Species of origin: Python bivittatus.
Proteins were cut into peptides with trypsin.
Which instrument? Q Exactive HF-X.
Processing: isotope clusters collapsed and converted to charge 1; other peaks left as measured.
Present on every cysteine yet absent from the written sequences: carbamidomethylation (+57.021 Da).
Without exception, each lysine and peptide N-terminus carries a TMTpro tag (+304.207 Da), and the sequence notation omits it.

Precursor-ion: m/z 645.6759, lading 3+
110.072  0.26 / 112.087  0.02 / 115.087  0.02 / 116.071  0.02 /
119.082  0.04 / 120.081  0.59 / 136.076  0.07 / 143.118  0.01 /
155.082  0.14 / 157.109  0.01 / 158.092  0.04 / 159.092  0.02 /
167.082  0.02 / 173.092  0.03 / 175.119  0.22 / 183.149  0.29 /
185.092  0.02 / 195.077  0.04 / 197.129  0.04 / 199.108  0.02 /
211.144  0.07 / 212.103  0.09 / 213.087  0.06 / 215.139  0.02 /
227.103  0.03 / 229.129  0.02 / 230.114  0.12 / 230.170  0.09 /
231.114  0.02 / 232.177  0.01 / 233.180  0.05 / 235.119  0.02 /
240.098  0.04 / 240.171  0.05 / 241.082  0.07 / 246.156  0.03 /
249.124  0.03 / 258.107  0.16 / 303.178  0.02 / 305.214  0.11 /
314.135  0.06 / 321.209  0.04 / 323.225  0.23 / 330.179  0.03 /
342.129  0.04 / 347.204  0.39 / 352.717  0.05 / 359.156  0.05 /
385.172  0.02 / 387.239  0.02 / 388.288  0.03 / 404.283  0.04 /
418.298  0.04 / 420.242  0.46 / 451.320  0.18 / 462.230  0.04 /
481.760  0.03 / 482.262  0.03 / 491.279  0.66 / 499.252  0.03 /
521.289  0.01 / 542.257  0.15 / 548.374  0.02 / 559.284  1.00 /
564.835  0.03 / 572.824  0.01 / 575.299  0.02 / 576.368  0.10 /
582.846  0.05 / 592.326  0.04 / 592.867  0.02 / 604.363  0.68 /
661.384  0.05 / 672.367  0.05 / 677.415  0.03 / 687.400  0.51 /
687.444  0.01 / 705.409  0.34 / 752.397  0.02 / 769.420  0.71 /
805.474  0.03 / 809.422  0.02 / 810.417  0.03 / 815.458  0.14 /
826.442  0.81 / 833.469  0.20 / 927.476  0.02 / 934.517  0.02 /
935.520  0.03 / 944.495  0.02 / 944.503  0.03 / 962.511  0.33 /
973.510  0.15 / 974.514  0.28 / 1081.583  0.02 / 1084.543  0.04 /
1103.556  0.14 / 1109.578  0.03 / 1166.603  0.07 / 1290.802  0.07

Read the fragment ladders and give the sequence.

Converting the precursor at m/z 645.6759 (3+) to neutral mass gives 1934.006 Da.

y-ion series, C-terminus onward, starting at 19.018 (water plus a proton):
y1 175.119: +156.101 = R
y2 246.156: +71.037 = A
y3 347.204: +101.048 = T
y4 462.230: +115.026 = D
y5 559.284: +97.054 = P
y6 672.367: +113.083 = L/I
y7 769.420: +97.053 = P
y8 826.442: +57.022 = G
y9 973.510: +147.068 = F
Between the last y ion and the whole peptide (MH+): 961.50 = a stretch that the mass alone does not identify

b ions, from the N-terminus, starting at a proton (1.007):
b1 420.242: +419.235 = maybe D, after taking off the terminal +304.21
b2 491.279: +71.037 = A
b3 604.363: +113.084 = L/I
b4 705.409: +101.046 = T
b5 833.469: +128.060 = Q
b6 962.511: +129.042 = E
b7 1109.578: +147.067 = F
b8 1166.603: +57.025 = G

So far the sequence reads <gap 419.235>ALTQEFGPLPDTAR, with masses in place of the unread parts. Mass does not tell L from I, so L stands for either.

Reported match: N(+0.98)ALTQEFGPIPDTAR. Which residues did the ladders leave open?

The gap of 419.235 is (+304.21)-N(+0.98), calculated 419.234.
The peptide's calculated mass is 1934.007 Da.

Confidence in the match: confident
Peak labels: 175.12 (y(1)); 246.16 (y(2)); 347.20 (y(3)); 462.23 (y(4)); 559.28 (y(5)); 672.37 (y(6)); 769.42 (y(7)); 826.44 (y(8)); 973.51 (y(9)); 420.24 (b(1)); 491.28 (b(2)); 604.36 (b(3)); 705.41 (b(4)); 833.47 (b(5)); 962.51 (b(6)); 1109.58 (b(7)); 1166.60 (b(8)); 157.11 (y(1)-H2O); 158.09 (y(1)-NH3); 229.13 (y(2)-NH3); 330.18 (y(3)-NH3); 542.26 (y(5)-NH3); 752.40 (y(7)-NH3); 809.42 (y(8)-NH3); 1084.54 (y(10)-H2O); 687.40 (b(4)-H2O); 815.46 (b(5)-H2O); 944.50 (b(6)-H2O); 576.37 (a(3)); 677.42 (a(4)); 805.47 (a(5)); 934.52 (a(6)); 1081.58 (a(7)); 155.08 (int GP); 173.09 (int TA); 183.15 (int PI-CO); 185.09 (int PD-CO); 197.13 (int LT-H2O); 211.14 (int PI); 212.10 (int TQ-H2O); 213.09 (int PD); 215.14 (int LT); 230.11 (int TQ); 240.10 (int QE-H2O); 258.11 (int QE); 314.14 (int PDT); 359.16 (int TQE); 385.17 (int PDTA); 112.09 (immonium R-NH3); 120.08 (immonium F); 305.21 (whole tag); 935.52 (a(6) iso1)